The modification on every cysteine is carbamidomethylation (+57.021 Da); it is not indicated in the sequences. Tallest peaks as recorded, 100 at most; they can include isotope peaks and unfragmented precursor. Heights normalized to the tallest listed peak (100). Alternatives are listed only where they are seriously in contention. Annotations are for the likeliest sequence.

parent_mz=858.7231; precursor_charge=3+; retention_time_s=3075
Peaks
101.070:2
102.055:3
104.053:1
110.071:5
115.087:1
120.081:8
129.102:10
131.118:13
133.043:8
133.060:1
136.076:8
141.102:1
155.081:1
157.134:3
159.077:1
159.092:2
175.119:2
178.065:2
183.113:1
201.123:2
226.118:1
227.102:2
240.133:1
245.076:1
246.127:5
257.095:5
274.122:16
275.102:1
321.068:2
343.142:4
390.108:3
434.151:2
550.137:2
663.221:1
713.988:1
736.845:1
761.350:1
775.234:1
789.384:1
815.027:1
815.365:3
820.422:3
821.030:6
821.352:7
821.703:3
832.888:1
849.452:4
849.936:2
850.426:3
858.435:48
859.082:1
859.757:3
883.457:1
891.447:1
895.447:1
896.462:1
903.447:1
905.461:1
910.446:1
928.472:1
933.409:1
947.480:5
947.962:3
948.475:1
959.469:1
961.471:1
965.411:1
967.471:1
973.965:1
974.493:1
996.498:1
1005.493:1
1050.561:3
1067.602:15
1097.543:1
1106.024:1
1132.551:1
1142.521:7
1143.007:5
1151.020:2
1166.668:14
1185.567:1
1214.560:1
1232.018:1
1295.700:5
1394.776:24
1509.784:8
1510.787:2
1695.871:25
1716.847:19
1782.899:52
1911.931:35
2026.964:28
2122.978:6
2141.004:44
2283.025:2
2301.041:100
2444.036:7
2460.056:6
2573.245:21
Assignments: 102.055 (imm E), 133.043 (imm C(cam)), 136.076 (imm Y), 175.119 (y1), 245.076 (int(DE)), 246.127 (a2), 274.122 (b2), 321.068 (int(CC)), 390.108 (int(CND)), 434.151 (b3), 550.137 (int(CCND)), 663.221 (b5), 775.234 (b6-NH3), 821.030 (y20 3+), 947.480 (y16-H2O 2+), 947.962 (y16-NH3 2+), 1050.561 (y8-NH3), 1067.602 (y8), 1142.521 (y19-NH3 2+), 1151.020 (y19 2+), 1166.668 (y9), 1295.700 (y10), 1394.776 (y11), 1509.784 (y12), 1510.787 (y12 13C), 1695.871 (y14), 1782.899 (y15), 1911.931 (y16), 2026.964 (y17), 2122.978 (y18-H2O), 2141.004 (y18), 2283.025 (y19-H2O), 2301.041 (y19), 2444.036 (y20-NH3)
Candidate: LCCNDESGEDVEVPYVRYTIR
Confidence: 99%
Modified residues: only the fixed ones
Theoretical neutral mass: 2573.1526 Da
Matched intensity: 67%
Backbone bonds with an ion: 13 of 20
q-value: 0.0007
Source protein: Ubiquitin-like modifier-activating enzyme 1 (Uba1, Q02053)
Protein positions: 1038-1058
Organism: Mus musculus

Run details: The sample derives from Mus musculus. Sample details: extract: 80% acetonitrile supernatant, HLB solid phase extraction, reduced and alkylated peptides. Measurement was carried out with no protease digestion. Acquisition instrument: Q Exactive.